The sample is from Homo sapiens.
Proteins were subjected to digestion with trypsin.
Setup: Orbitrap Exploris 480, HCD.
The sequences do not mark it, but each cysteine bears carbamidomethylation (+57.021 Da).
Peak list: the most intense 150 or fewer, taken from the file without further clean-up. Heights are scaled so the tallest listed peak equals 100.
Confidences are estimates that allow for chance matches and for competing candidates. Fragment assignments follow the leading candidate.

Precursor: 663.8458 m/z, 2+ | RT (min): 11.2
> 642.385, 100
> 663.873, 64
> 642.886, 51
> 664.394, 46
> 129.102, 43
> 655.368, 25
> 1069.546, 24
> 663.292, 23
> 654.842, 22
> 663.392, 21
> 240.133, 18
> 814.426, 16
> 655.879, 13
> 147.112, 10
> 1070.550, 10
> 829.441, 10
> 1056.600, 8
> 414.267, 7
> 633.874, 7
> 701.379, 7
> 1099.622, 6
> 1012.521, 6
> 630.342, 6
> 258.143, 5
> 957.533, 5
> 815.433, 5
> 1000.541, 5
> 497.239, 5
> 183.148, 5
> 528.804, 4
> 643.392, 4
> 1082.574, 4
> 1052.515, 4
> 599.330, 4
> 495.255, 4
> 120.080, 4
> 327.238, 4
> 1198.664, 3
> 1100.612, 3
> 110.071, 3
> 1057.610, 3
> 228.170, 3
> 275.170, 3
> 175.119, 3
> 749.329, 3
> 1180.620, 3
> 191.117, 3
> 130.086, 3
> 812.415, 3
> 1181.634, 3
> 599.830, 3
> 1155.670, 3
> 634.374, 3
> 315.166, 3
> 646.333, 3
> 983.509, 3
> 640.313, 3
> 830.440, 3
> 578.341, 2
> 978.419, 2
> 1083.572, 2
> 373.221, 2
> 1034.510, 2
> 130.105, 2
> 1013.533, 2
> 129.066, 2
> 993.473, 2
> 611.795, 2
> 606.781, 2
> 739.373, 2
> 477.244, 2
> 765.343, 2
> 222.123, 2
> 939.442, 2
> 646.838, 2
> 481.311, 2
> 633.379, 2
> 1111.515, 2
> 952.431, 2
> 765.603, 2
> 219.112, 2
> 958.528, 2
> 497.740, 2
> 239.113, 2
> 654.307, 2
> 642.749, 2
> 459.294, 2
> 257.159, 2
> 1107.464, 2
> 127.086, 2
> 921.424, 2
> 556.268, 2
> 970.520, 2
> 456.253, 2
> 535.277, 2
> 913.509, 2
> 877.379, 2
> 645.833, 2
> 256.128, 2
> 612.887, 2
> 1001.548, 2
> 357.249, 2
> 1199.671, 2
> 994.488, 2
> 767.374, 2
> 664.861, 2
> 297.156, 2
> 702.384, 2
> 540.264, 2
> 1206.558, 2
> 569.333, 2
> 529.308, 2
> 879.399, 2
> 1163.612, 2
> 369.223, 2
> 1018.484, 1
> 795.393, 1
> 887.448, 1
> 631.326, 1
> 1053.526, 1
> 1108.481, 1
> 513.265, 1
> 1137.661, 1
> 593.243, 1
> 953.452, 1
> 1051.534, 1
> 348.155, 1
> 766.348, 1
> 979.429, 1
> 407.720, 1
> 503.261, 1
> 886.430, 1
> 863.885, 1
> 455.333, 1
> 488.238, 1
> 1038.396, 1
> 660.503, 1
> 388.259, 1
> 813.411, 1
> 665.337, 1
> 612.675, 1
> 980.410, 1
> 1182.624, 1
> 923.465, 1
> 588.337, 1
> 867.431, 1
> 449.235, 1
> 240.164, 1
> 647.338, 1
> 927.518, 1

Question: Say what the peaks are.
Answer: 147.112 y1+ +K, 275.170 y2+ +Q, 388.259 y3+ +I, 459.294 y4+ +A, 588.337 y5+ +E, 814.426 y7+ +PE, 407.720 y7++, 1012.521 y9+ +PT, 1069.546 y10+ +G, 535.277 y10++, 599.330 y11++ +K, 258.143 b2+ +EK, 315.166 b3+ +G, 513.265 b5+ +PT, 739.373 b7+ +PE, 939.442 b9+ +EA, 1052.515 b10+ +I, 129.102 y1-H2O+, 130.086 y1-NH3+, 257.159 y2-H2O+, 449.235 y8-H2O++, 1051.534 y10-H2O+, 1180.620 y11-NH3+, 240.133 b2-H2O+, 297.156 b3-H2O+, 495.255 b5-H2O+, 921.424 b9-H2O+, 1034.510 b10-H2O+, 654.842 parent-H2O++, 256.128 int GPT, 540.264 int PEEAI, 130.105 y1-H2O+ iso1, 599.830 y11++ iso1, 815.433 y7+ iso1, 1013.533 y9+ iso1, 1053.526 b10+ iso1, 1070.550 y10+ iso1

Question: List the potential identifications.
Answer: EKGPTPEEAIQK
Probability correct: 0.99
Probably co-isolated: QQPPNSFSQQHSETQGAEKPDPESSHSPPR (5+, m/z 663.71): 175.119 y1+, 369.223 y3+, 456.253 y4+, 767.374 y7+, 993.473 y9+